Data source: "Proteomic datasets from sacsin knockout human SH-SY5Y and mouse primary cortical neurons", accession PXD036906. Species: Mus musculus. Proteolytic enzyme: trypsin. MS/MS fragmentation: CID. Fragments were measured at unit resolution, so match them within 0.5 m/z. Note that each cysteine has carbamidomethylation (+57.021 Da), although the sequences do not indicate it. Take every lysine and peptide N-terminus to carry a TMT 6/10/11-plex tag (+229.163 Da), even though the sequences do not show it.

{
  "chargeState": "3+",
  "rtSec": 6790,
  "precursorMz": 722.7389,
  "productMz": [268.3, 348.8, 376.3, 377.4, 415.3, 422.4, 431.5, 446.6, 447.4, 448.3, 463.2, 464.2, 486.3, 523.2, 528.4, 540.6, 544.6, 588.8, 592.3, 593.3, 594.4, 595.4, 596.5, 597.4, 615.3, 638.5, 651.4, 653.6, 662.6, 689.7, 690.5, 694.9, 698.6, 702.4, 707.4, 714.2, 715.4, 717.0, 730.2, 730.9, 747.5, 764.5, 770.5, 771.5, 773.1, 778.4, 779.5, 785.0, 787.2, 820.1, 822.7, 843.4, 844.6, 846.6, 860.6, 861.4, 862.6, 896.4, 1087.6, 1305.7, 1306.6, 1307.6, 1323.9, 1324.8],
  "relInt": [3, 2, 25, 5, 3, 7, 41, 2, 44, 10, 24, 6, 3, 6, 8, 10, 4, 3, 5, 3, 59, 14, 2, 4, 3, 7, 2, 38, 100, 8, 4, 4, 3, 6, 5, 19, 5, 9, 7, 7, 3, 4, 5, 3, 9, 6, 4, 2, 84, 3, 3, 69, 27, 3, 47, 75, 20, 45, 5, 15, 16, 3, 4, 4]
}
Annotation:
- y1, 376.3
- y2, 447.4
- y3, 594.4
- y4, 707.4
- y5, 764.5
- y6, 861.4
- y6^2, 431.5
- y7^2, 540.6
- y9, 1323.9
- y9^2, 662.6
- y12^2, 820.1
- b4, 528.4
- b5, 615.3
- b6, 714.2
- b7, 843.4
- b9, 1087.6
- b10, 1305.7
- b10^2, 653.6
- b13^2, 787.2
- b14^2, 860.6
- b15^2, 896.4
- y5-NH3, 747.5
- y9-NH3, 1306.6
- b5-H2O, 597.4
- parent-H2O^3, 717.0
- y1 M+1, 377.4
- y2 M+1, 448.3
- y3 M+1, 595.4
- b7 M+1, 844.6
- y9-NH3 M+1, 1307.6
- y9 M+1, 1324.8
Candidates:
1. AAGVSVEPFW(+31.99)PGLFAK (0.90)
Mods: dioxidation on W10
Formula: C98[13C]8H158N20[15N]2O26
Calculated monoisotopic mass: 2165.1927 Da
Precursor mass error: +1.0 ppm
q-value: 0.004
From protein: Large ribosomal subunit protein P1 (Rplp1, P47955)
Measured neutral mass: 2165.195 Da